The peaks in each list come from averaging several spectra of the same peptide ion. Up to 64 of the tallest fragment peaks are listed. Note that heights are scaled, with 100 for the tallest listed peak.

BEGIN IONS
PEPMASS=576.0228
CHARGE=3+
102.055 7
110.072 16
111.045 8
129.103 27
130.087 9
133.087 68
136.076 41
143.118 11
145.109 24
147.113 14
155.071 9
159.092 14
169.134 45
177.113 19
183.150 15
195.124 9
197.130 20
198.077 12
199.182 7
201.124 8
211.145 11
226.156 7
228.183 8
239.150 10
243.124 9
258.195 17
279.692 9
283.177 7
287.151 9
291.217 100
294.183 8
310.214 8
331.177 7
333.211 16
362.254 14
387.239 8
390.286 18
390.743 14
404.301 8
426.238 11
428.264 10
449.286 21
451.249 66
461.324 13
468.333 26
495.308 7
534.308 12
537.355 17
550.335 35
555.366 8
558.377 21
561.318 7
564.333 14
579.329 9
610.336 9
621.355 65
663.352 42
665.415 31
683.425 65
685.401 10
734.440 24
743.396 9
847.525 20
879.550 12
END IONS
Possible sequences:
1. [iTRAQ4plex]-LPISQPVLLGIC[Carbamidomethyl]K[iTRAQ4plex]: confident, 99%
PTMs: an iTRAQ 4-plex tag on the N-terminus, carbamidomethylation on C12 and an iTRAQ 4-plex tag on K13
Calculated monoisotopic mass: 1725.0466 Da
Intensity explained: 41%
Residues whose order the peaks leave open: P2-I3, P6-V7
Interpreted peaks:
tag ion: 145.109
b1: 258.195
y1: 291.217
int PVL: 310.214
int PISQ: 426.238
y2: 451.249
b3: 468.333
b4-H2O: 537.355
b4: 555.366
y3: 564.333
y4: 621.355
b5-H2O: 665.415
b5: 683.425
y5: 734.440
y6: 847.525
b7: 879.550

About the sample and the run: The sample was sourced from Plasmodium falciparum. MS/MS fragmentation: HCD.